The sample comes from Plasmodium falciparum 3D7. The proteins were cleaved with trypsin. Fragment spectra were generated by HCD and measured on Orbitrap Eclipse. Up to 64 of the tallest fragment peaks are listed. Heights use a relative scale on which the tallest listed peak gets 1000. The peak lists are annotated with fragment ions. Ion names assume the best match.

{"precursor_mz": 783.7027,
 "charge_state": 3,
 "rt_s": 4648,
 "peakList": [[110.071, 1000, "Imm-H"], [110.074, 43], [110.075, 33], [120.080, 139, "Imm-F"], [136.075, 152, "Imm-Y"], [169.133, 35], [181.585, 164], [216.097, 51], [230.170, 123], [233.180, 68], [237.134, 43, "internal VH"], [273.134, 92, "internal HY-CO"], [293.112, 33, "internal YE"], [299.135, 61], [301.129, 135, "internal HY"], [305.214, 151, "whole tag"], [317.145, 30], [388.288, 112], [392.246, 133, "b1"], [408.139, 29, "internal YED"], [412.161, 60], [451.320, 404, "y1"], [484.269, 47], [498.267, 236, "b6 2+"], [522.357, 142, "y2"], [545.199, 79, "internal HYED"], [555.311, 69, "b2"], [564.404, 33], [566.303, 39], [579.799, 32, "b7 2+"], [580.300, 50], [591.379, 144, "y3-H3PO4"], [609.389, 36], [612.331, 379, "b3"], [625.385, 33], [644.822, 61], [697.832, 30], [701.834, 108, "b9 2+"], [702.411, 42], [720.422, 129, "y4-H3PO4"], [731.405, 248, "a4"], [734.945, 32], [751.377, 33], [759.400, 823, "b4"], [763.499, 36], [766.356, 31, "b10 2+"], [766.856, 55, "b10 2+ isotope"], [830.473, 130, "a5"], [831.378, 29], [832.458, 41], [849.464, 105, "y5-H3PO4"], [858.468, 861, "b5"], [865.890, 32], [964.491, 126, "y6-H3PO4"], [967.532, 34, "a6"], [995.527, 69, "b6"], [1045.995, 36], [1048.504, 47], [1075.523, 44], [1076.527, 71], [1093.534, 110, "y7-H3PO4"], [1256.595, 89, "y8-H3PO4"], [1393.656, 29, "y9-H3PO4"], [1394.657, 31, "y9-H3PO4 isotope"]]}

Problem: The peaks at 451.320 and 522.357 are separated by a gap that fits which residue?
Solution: For a gap of 71.037, the match is alanine (A), with residue mass 71.037.

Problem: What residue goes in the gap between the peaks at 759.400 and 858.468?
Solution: The separation is 99.068, consistent with valine (V) at residue mass 99.068.

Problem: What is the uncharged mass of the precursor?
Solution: 2348.086 Da; that is (m/z − 1.00728) times 3.

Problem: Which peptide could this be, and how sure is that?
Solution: [TMTpro]-SYGFVHYEDEES[Phospho]AK[TMTpro], probability 99%

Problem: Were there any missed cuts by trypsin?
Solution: No site was missed.

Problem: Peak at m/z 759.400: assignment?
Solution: Ion: b4. m/z: 759.400. Corresponds to the first 4 residues (SYGF), charge 1+.

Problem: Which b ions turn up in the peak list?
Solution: b1, b2, b3, b4, b5, b6, b7, b9 and b10.